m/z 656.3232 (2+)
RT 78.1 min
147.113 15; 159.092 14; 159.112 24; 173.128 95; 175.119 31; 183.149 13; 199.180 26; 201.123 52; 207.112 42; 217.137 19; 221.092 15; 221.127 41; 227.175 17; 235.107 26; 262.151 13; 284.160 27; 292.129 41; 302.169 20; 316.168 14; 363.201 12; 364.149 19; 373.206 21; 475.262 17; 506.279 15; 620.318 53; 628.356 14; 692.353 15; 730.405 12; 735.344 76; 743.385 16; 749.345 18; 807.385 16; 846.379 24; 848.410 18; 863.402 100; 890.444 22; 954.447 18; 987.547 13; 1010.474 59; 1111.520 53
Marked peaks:
173.128,a(2)
175.119,y(1)
201.123,b(2)
262.151,y(2)
284.160,b(3)-H2O
302.169,b(3)
620.318,y(5)
735.344,y(6)
846.379,y(7)-NH3
863.402,y(7)
1010.474,y(8)
1111.520,y(9)
Suggested sequence: SLTFQDMNLSR
Conf.: confident
Chemical formula: C55H90N16O19S; Theoretical neutral mass: 1310.6289 Da; Mass error: +2.3 ppm; Share of listed intensity explained: 52%; Bonds covered: 7 of 10; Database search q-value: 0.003; Organism: Rattus norvegicus; Neutral mass: 1310.632 Da

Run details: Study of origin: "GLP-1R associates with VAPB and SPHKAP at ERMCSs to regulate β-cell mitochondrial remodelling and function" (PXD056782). This one is from Rattus norvegicus. The sample: material: beta cell line (insulinoma cells); extract: anti-FLAG co-immunoprecipitate, on-bead tryptic digest. Digested with trypsin. The peptide ions were fragmented by HCD; the mass spectrometer was Q Exactive.